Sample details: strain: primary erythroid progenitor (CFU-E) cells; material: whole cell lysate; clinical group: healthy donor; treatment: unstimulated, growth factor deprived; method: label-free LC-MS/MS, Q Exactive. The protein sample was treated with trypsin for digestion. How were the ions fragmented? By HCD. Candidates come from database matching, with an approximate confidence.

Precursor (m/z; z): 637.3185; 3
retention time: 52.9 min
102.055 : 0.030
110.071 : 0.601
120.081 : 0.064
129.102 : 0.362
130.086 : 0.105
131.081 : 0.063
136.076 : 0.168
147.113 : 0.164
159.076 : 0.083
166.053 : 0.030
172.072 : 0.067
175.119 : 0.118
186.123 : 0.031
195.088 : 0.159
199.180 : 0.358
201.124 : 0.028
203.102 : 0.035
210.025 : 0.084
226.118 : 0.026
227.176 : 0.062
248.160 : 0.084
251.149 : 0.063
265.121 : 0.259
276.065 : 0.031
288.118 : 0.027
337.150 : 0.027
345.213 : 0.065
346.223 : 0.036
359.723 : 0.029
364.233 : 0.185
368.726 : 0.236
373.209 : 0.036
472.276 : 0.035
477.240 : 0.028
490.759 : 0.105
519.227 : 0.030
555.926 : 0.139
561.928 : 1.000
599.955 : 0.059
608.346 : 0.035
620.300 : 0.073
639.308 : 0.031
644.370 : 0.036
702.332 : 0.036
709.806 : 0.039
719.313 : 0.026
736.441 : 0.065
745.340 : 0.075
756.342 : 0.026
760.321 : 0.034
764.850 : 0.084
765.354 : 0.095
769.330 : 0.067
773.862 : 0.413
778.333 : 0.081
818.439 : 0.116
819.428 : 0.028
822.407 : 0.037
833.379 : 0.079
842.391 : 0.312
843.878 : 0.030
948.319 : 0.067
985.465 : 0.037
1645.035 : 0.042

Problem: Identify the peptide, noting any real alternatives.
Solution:
1) IIHGSGYSDEDKRGFTK | 98%

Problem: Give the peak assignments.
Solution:
* 102.055 = imm. E
* 110.071 = imm. H
* 120.081 = imm. F
* 129.102 = y1-H2O
* 130.086 = y1-NH3
* 136.076 = imm. Y
* 147.113 = y1
* 195.088 = internal HG
* 199.180 = a2
* 227.176 = b2
* 248.160 = y2
* 251.149 = internal IH
* 346.223 = b3-H2O
* 359.723 = y6-H2O^2+
* 364.233 = b3
* 368.726 = y6^2+
* 490.759 = y8^2+
* 561.928 = y15^3+
* 608.346 = y5
* 736.441 = y6
* 745.340 = y13^2+
* 764.850 = y14-H2O^2+
* 765.354 = y14-NH3^2+
* 773.862 = y14^2+
* 833.379 = y15-H2O^2+
* 842.391 = y15^2+